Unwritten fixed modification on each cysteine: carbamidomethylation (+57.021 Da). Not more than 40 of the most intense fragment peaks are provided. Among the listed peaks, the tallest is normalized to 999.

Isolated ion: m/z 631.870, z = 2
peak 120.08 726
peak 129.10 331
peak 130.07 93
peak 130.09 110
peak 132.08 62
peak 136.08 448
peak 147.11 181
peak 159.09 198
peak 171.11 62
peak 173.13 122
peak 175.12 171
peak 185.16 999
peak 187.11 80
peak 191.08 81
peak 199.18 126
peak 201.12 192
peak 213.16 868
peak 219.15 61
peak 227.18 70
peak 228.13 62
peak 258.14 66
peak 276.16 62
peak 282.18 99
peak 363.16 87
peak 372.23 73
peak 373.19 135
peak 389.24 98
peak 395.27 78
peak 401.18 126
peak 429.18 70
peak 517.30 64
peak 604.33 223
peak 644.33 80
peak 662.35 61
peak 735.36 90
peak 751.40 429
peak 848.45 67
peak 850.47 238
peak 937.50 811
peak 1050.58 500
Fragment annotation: 147.11 is y1, 276.16 is y2, 389.24 is y3, 517.30 is y4, 604.33 is y5, 751.40 is y6, 850.47 is y7, 937.50 is y8, 1050.58 is y9, 213.16 is b2, 129.10 is y1-H2O, 130.09 is y1-NH3, 258.14 is y2-H2O, 395.27 is b4-H2O, 185.16 is a2, 173.13 is int. IS-CO, 187.11 is int. SV, 199.18 is int. LI-CO, 201.12 is int. IS, 227.18 is int. LI, 363.16 is int. FSQ, 120.08 is imm F
Possible identities:
- VLISVFSQIEK, probability 99%
PTMs: none | Formula: C59H99N13O17 | Calculated monoisotopic mass: 1261.7282 Da | Order not shown by the fragments: V1-L2

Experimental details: Enzyme used for proteolysis: trypsin. Acquisition: HCD on Q Exactive HF.